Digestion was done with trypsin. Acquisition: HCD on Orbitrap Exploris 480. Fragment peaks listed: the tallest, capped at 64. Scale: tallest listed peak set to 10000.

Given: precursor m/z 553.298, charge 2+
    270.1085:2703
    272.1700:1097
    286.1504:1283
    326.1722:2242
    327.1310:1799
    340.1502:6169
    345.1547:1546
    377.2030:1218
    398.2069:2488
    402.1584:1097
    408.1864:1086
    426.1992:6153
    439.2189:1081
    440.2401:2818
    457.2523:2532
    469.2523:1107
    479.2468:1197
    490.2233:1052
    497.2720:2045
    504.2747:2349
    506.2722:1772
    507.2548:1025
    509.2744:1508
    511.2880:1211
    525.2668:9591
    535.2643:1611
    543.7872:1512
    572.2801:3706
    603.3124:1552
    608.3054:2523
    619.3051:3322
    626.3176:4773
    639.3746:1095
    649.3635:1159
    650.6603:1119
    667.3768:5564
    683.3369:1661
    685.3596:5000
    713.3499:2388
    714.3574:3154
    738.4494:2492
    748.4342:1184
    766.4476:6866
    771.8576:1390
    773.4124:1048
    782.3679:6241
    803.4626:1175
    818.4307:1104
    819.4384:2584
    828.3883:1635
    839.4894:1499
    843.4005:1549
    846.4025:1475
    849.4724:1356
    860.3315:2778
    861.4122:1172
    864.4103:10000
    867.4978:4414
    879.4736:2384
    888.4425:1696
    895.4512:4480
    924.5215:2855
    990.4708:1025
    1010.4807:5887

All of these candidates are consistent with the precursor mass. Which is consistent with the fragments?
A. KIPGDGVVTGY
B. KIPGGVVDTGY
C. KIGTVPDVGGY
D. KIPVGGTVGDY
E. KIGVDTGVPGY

A, peptide KIPGDGVVTGY.

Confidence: 99%
Annotated peaks: 864.4103 y9+ | 525.2668 internal PGDGVV | 766.4476 b8+ | 340.1502 y3+ | 426.1992 internal PGDGV | 667.3768 b7+ | 867.4978 b9+ | 924.5215 b10+ | 270.1085 internal PGD | 738.4494 a8+ | 327.1310 internal PGDG | 846.4025 y9-H2O+ | 511.2880 b5+ | 748.4342 b8-H2O+ | 649.3635 b7-H2O+ | 439.2189 y4+